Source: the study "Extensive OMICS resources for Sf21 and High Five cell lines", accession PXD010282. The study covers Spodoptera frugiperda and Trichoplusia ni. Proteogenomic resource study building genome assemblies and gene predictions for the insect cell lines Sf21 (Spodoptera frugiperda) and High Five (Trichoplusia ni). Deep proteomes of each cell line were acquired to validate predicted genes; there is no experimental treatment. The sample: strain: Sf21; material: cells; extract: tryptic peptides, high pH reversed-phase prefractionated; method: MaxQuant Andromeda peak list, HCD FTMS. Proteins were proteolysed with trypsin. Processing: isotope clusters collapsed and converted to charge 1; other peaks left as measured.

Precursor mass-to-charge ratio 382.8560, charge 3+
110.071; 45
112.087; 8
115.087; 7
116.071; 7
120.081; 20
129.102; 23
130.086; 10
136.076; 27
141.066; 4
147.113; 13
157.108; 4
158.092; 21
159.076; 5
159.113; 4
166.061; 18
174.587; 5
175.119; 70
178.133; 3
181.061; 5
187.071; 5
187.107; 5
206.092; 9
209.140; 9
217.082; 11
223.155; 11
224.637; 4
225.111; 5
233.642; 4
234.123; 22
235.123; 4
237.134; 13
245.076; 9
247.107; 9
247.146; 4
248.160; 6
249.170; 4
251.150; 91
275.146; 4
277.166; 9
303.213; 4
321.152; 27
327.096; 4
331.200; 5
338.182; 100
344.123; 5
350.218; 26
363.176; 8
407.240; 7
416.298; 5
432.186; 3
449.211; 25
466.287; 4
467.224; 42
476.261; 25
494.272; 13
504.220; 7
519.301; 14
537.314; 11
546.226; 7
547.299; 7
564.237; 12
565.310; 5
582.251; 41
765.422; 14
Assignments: 110.071: immonium H; 112.087: immonium R-NH3; 136.076: immonium Y; 141.066: int. SA-H2O; 157.108: y1-H2O+; 158.092: y1-NH3+; 159.076: int. SA; 175.119: y1+; 187.071: int. AD; 209.140: int. HV-CO; 217.082: int. DE-CO; 223.155: a2+; 225.111: y3-H2O++; 237.134: int. HV; 245.076: int. DE; 251.150: b2+; 321.152: y2-NH3+; 338.182: y2+; 350.218: b3+; 407.240: b4+; 449.211: y3-H2O+; 467.224: y3+; 476.261: b5-H2O+; 494.272: b5+; 537.314: a6+; 547.299: b6-H2O+; 564.237: y4-H2O+; 565.310: b6+; 582.251: y4+
Best hit: LHVGSADEYR (confident)
Error: -0.3 ppm
Matched intensity: 71%
Backbone bonds with an ion: 8 of 9
Neutral mass: 1145.546 Da
Order taken from the database: L1-H2